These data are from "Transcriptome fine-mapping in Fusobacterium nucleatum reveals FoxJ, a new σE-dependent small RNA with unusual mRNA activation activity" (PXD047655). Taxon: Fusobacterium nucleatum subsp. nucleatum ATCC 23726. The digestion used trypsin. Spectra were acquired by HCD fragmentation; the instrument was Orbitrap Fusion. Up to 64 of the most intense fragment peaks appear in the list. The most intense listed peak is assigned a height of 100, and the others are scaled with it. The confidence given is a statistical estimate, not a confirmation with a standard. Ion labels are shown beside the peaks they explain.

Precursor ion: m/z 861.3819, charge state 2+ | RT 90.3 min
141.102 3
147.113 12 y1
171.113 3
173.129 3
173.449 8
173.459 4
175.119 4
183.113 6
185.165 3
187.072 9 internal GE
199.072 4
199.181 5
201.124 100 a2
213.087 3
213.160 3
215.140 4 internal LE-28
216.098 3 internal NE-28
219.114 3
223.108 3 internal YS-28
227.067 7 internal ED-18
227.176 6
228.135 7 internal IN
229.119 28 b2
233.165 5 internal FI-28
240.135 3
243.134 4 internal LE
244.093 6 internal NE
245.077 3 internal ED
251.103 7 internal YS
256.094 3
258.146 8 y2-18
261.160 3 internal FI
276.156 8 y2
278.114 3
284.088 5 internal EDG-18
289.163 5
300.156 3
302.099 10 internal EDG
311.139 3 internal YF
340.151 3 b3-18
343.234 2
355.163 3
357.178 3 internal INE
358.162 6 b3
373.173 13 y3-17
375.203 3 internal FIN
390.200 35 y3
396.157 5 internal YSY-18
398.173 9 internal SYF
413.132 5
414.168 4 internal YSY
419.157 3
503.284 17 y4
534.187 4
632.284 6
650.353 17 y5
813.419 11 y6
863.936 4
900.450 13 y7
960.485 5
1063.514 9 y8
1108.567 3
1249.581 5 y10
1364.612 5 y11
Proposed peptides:
1. DLEDGEYSYFINEK	99%
Modified residues: none
Chemical formula: C77H108N16O29
Theoretical neutral mass: 1720.7468 Da
Precursor mass error: +1.4 ppm
Share of listed intensity explained: 78%
Cleavages seen: 11 of 13
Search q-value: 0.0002
Taxon: Fusobacterium nucleatum